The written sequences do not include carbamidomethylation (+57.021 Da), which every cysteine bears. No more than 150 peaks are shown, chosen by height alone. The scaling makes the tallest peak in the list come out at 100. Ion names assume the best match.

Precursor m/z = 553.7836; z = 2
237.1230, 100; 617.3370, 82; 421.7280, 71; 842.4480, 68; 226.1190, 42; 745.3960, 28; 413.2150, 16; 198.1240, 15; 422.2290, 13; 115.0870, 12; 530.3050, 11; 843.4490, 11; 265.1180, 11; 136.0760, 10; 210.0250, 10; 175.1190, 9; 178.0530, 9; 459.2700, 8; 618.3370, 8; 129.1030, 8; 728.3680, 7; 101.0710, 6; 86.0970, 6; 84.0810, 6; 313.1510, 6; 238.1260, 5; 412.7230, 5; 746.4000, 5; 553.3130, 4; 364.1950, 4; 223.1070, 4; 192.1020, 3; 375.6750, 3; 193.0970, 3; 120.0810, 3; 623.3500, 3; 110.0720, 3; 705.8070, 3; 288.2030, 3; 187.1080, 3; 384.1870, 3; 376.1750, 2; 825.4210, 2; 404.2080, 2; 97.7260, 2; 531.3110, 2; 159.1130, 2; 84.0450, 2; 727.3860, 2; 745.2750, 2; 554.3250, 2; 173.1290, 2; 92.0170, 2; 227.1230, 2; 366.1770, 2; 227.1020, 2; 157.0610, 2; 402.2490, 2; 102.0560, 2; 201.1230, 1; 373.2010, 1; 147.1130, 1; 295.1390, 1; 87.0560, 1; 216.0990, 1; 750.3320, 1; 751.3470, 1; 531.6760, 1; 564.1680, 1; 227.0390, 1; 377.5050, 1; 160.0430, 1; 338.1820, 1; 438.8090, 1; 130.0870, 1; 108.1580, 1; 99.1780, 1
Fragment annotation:
| m/z | ion |
|---|---|
| 237.1230 | a2 |
| 617.3370 | y6 |
| 421.7280 | y8 2+ |
| 842.4480 | y8 |
| 226.1190 | int. PQ |
| 745.3960 | y7 |
| 413.2150 | y8-NH3 2+ |
| 198.1240 | int. PQ-CO |
| 422.2290 | y8 2+ M+1 |
| 530.3050 | y5 |
| 843.4490 | y8 M+1 |
| 265.1180 | b2 |
| 136.0760 | immonium Y |
| 175.1190 | y1 |
| 459.2700 | y4 |
| 618.3370 | y6 M+1 |
| 728.3680 | y7-NH3 |
| 101.0710 | immonium Q |
| 86.0970 | immonium L/I |
| 313.1510 | int. PQS |
| 238.1260 | a2 M+1 |
| 412.7230 | y8-H2O 2+ |
| 746.4000 | y7 M+1 |
| 364.1950 | y7-H2O 2+ |
| 288.2030 | y2 |
| 384.1870 | int. PQSA |
| 825.4210 | y8-NH3 |
| 531.3110 | y5 M+1 |
| 84.0450 | immonium Q-NH3 |
| 727.3860 | y7-H2O |
| 227.1230 | int. PQ M+1 |
| 402.2490 | y3 |
| 373.2010 | y7 2+ |
| 295.1390 | int. PQS-H2O |
| 87.0560 | immonium N |
| 216.0990 | int. QS |
Leading candidate: TYPQSAGNIR (0.99)
PTMs: none
Precursor mass error: +0.9 ppm
Intensity explained: 83%
Bonds covered: 8 of 9
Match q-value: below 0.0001
Measured neutral mass: 1105.553 Da
Residues whose order the peaks leave open: T1-Y2

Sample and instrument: This one is from Arabidopsis thaliana. Proteins were subjected to digestion with trypsin.